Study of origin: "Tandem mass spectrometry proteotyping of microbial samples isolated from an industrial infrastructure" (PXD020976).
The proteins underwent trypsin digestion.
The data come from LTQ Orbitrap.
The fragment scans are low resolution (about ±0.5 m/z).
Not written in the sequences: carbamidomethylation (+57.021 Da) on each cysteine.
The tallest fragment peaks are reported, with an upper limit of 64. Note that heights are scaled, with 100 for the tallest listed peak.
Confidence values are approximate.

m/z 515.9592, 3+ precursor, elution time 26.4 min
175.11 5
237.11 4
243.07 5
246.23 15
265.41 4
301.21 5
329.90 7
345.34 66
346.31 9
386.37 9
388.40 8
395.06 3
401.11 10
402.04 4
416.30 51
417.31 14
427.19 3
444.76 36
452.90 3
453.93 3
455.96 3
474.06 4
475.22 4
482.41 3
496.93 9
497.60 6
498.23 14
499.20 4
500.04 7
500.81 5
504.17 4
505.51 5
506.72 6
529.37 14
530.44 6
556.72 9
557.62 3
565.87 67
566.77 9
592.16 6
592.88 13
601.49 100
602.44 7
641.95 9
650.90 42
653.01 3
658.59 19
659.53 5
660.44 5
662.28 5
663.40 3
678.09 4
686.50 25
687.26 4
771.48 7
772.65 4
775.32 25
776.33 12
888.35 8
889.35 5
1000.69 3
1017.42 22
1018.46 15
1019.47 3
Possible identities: {"QIYQEIIELAVAR": "99%"}
Modifications: none | Formula: C70H116N18O21 | Mass error: -0.3 ppm | Backbone bonds with an ion: 9 of 12 | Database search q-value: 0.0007 | From protein: NAD-specific glutamate dehydrogenase (LEL_02317, A0A168I6L0) | Position in protein: 252-264 | Neutral mass: 1544.856 Da | Residues whose order the peaks leave open: Q1-I2, Y3-E5
Matched peaks: {"b10²⁺": 601.49, "b9²⁺": 565.87, "y3": 345.34, "y4": 416.30, "b11²⁺": 650.90, "b7²⁺": 444.76, "b6": 775.32, "b12²⁺": 686.50, "b8": 1017.42, "y6": 658.59, "y2": 246.23, "b8+i": 1018.46, "y5": 529.37, "y4+i": 417.31, "y9-H2O²⁺": 498.23, "b6+i": 776.33, "y7²⁺": 386.37, "b11-H2O²⁺": 641.95, "y6²⁺": 329.90, "y7": 771.48, "y5+i": 530.44, "b5": 662.28, "y1": 175.11, "y6+i": 659.53, "y7+i": 772.65, "b5+i": 663.40, "y11²⁺": 653.01}